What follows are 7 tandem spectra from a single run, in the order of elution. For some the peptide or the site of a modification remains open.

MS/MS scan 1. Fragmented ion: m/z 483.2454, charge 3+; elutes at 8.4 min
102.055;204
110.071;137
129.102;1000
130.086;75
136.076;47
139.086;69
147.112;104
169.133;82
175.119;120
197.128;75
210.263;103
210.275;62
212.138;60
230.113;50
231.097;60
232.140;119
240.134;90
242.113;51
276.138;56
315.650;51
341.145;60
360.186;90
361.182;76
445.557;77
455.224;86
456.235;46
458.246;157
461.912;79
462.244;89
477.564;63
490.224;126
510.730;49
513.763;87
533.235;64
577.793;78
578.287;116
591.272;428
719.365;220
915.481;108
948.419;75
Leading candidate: M[Oxidation]KQEPVKTEEGR
Confidence in the match: 99%
Modified residues: oxidation on M1
Bond coverage: 9 of 11
Precursor neutral mass: 1446.714 Da
Assignments: 175.119 y1, 232.140 y2, 361.182 y3, 490.224 y4, 591.272 y5, 719.365 y6, 360.186 y6^2, 915.481 y8, 458.246 y8^2, 276.138 b2, 533.235 b4, 315.650 b5^2, 513.763 y9-H2O^2, 577.793 y10-H2O^2, 578.287 y10-NH3^2, 212.138 b2-CH4SO, 461.912 p-CH4SO^3, 477.564 p-NH3^3, 169.133 internal PV-CO, 197.128 internal PV, 231.097 internal TE, 102.055 E immonium, 462.244 p-CH4SO^3+i

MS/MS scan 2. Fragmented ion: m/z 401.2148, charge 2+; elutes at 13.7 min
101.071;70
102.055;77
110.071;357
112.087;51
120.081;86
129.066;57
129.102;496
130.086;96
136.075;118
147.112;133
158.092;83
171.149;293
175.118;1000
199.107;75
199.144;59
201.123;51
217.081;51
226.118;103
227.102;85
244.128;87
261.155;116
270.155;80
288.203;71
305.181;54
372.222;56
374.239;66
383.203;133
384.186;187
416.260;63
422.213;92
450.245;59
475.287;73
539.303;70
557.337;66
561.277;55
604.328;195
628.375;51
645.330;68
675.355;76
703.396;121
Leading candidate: not identified
Precursor neutral mass: 800.415 Da

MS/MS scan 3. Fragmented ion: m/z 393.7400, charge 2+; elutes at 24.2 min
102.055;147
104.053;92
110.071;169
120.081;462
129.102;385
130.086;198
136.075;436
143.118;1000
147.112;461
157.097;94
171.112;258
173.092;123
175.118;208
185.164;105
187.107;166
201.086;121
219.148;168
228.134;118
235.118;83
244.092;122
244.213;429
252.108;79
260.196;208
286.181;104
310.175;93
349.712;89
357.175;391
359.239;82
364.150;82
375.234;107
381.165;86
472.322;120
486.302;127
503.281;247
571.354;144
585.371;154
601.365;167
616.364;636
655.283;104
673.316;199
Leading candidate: AVINELK
Confidence in the match: 65%
Precursor neutral mass: 785.465 Da
Assignments: 147.112 y1, 260.196 y2, 503.281 y4, 616.364 y5, 171.112 b2, 129.102 y1-H2O, 130.086 y1-NH3, 143.118 a2, 357.175 internal INE, 102.055 E immonium

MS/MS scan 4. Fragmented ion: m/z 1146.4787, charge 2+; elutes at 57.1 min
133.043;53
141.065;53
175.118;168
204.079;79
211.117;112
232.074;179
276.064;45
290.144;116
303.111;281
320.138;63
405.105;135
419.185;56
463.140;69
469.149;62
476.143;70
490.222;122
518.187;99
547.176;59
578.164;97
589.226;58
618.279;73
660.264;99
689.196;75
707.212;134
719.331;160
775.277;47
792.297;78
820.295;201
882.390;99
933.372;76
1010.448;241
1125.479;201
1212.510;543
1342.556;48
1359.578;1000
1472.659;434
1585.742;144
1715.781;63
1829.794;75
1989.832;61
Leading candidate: unassigned
Precursor neutral mass: 2290.943 Da

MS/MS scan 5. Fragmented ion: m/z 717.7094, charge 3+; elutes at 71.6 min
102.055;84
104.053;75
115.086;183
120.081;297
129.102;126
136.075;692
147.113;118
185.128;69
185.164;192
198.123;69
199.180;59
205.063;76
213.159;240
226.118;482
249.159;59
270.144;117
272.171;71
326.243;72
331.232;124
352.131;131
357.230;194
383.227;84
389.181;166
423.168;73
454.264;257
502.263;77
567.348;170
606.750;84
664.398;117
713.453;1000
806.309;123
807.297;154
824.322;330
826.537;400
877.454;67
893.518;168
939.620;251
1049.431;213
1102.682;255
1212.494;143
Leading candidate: M[Oxidation]GFAGNTEPQYIIPTAIAIK
Confidence in the match: 99%
Modified residues: oxidation on M1
Bond coverage: 10 of 19
Precursor neutral mass: 2150.106 Da
Assignments: 147.113 y1, 331.232 y3, 713.453 y7, 357.230 y7^2, 826.537 y8, 939.620 y9, 1102.682 y10, 664.398 y12^2, 205.063 b2, 352.131 b3, 423.168 b4, 824.322 b8, 1049.431 b10, 1212.494 b11, 129.102 y1-H2O, 806.309 b8-H2O, 807.297 b8-NH3, 185.128 internal AI, 198.123 internal PQ-CO, 226.118 internal PQ, 270.144 internal PTA, 383.227 internal IPTA, 389.181 internal PQY, 454.264 internal PTAIA, 502.263 internal PQYI, 567.348 internal PTAIAI, 102.055 E immonium, 104.053 M immonium, 120.081 F immonium, 136.075 Y immonium

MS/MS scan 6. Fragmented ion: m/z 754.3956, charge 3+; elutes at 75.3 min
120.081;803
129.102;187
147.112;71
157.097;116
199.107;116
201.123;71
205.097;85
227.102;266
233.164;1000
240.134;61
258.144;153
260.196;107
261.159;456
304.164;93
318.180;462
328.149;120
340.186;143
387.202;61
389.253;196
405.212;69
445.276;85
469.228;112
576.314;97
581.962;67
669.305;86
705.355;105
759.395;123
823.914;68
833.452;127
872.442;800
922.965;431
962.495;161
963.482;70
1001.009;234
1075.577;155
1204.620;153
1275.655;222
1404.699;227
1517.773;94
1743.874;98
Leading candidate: LFGVTPEIEAEIEKEMGQIK
Confidence in the match: 99%
Modified residues: none
Bond coverage: 17 of 19
Precursor neutral mass: 2260.165 Da
Assignments: 147.112 y1, 260.196 y2, 445.276 y4, 576.314 y5, 705.355 y6, 833.452 y7, 962.495 y8, 1075.577 y9, 1204.620 y10, 1275.655 y11, 1404.699 y12, 1517.773 y13, 759.395 y13^2, 823.914 y14^2, 1743.874 y15, 872.442 y15^2, 922.965 y16^2, 1001.009 y18^2, 261.159 b2, 318.180 b3, 129.102 y1-H2O, 233.164 a2, 157.097 internal GV, 199.107 internal TP, 201.123 internal VT, 205.097 internal FG, 227.102 internal PE, 240.134 internal EK-H2O, 258.144 internal EK, 304.164 internal FGV, 328.149 internal TPE, 340.186 internal PEI, 405.212 internal FGVT, 469.228 internal PEIE, 669.305 internal PEIEAE, 120.081 F immonium

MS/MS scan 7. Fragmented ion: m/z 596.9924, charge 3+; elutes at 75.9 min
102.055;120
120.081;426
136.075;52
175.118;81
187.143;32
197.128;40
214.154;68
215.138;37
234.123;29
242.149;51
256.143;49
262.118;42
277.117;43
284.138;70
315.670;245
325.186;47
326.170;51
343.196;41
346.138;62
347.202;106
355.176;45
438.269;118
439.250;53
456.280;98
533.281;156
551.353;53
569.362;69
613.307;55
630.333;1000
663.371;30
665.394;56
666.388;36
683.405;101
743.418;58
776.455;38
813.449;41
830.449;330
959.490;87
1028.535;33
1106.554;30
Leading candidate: QITLINFESLPWATR
Confidence in the match: 99%
Modified residues: none
Bond coverage: 12 of 14
Precursor neutral mass: 1787.955 Da
Assignments: 175.118 y1, 347.202 y3, 533.281 y4, 630.333 y5, 315.670 y5^2, 743.418 y6, 830.449 y7, 959.490 y8, 1106.554 y9, 242.149 b2, 343.196 b3, 456.280 b4, 569.362 b5, 683.405 b6, 613.307 y5-NH3, 325.186 b3-H2O, 326.170 b3-NH3, 438.269 b4-H2O, 439.250 b4-NH3, 551.353 b5-H2O, 665.394 b6-H2O, 813.449 b7-NH3, 1028.535 b9-H2O, 214.154 a2, 187.143 internal IT-CO, 197.128 internal IT-H2O, 215.138 internal IT, 234.123 internal NF-CO, 256.143 internal PW-CO, 262.118 internal NF, 277.117 internal FE, 284.138 internal PW, 355.176 internal PWA, 102.055 E immonium, 120.081 F immonium

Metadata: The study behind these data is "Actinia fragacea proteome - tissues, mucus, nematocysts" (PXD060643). The sample under study is from Actinia fragacea. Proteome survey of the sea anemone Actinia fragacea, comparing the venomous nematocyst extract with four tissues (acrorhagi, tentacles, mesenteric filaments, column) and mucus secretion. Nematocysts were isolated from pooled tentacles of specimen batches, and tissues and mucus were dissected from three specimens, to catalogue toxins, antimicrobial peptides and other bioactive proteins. The sample: material: nematocysts; extract: SDT buffer protein extract, trypsin digest. Peptides were generated by digestion with trypsin. The experiment used Q Exactive HF as its mass spectrometer.